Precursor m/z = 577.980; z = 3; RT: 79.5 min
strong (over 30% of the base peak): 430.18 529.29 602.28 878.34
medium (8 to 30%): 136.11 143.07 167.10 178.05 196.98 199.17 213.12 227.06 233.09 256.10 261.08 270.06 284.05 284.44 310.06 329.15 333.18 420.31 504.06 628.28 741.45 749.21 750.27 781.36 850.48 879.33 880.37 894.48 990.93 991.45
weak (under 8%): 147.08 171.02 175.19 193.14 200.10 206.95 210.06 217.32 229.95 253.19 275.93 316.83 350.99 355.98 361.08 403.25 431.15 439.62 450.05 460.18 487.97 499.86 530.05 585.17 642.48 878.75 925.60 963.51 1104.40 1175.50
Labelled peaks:
147.08	y1 +K
333.18	y2 +W
167.10	y2 2+
430.18	y3 +P
529.29	y4 +V
628.28	y5 +V
741.45	y6 +L
781.36	y12 2+
171.02	b1 +[Carbamidomethyl]-L
749.21	b5
878.34	b6 +E
439.62	b6 2+
991.45	b7 +I
1104.40	b8 +L
585.17	b4-NH3
143.07	a1
602.28	b4 or b9 2+
431.15	y3 isotope
750.27	b5 isotope
First choice: [Carbamidomethyl]-LRC[Carbamidomethyl]DFEILVVPWK [70%] / other [30%]
Measured neutral mass: 1730.918 Da

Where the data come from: Proteolysis was carried out with trypsin. MS/MS fragmentation: HCD. Fragments were measured at unit resolution, so match them within 0.5 m/z.